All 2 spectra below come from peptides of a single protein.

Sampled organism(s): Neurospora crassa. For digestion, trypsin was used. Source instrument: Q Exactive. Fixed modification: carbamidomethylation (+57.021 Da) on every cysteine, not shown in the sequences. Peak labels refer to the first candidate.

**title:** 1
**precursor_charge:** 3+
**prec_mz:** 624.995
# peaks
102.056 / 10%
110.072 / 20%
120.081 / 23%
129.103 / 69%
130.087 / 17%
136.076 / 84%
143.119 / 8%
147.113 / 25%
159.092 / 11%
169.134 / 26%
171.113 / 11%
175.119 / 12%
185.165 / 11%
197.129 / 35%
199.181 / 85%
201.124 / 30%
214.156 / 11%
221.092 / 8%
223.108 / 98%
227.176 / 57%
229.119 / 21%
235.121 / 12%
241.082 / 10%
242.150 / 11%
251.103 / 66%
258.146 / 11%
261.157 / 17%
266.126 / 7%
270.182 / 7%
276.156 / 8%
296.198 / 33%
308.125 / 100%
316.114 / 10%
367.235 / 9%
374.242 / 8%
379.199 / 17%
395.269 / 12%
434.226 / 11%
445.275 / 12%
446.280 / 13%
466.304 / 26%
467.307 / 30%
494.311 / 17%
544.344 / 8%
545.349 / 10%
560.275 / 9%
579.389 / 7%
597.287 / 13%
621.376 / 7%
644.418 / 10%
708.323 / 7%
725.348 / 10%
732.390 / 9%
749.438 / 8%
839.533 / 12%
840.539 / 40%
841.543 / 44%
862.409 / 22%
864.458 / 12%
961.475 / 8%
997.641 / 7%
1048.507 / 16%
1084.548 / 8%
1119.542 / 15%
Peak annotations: 147.113 = y1 | 276.156 = y2 | 434.226 = y4 | 597.287 = y5 | 725.348 = y6 | 862.409 = y7 | 961.475 = y8 | 1048.507 = y9 | 1119.542 = y10 | 560.275 = y10^2+ | 227.176 = b2 | 129.103 = y1-18 | 130.087 = y1-17 | 258.146 = y2-18 | 708.323 = y6-17 | 199.181 = a2 | 242.150 = internal GLA | 316.114 = internal EEG | 102.056 = immonium E | 110.072 = immonium H | 136.076 = immonium Y
ID: LLVEEGLASVHQYSAEK
Conf.: near certain

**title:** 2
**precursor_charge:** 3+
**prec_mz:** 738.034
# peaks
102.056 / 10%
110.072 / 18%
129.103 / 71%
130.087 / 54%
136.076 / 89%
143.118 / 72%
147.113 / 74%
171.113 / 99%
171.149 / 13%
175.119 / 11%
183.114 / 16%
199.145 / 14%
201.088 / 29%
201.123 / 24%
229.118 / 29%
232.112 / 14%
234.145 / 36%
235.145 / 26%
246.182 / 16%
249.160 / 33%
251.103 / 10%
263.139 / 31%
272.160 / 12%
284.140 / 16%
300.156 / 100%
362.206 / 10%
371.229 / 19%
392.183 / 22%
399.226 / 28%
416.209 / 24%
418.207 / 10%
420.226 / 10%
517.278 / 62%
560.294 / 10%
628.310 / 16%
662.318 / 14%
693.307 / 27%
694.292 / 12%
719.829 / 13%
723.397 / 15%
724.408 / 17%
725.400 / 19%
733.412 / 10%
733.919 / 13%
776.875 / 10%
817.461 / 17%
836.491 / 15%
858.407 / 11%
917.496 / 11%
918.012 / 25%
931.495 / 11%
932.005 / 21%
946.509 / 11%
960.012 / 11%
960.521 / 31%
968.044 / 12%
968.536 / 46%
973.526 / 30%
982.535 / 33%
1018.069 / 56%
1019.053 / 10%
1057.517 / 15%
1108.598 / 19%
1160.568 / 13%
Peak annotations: 147.113 = y1 | 234.145 = y2 | 420.226 = y3 | 517.278 = y4 | 1160.568 = y10 | 662.318 = y11^2+ | 719.829 = y12^2+ | 171.113 = b2 | 300.156 = b3 | 399.226 = b4 | 129.103 = y1-18 | 130.087 = y1-17 | 628.310 = y5-17 | 143.118 = a2 | 272.160 = a3 | 371.229 = a4 | 171.149 = internal VV-28 | 199.145 = internal VV | 201.088 = internal AE | 201.123 = internal EV-28 | 229.118 = internal EV | 235.145 = internal VY-28 | 263.139 = internal VY | 284.140 = internal PW | 362.206 = internal VVY | 392.183 = internal YID | 102.056 = immonium E | 136.076 = immonium Y
ID: VAEVVYIDYGNSEKQPWSK
Conf.: near certain

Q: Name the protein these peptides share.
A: Probable endonuclease LCL3 (NCU02134, Q7SE42).

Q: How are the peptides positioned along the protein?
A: LLVEEGLASVHQYSAEK (575-591), VAEVVYIDYGNSEKQPWSK (726-744).

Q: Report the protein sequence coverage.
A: They cover 36 of 880 residues (4%).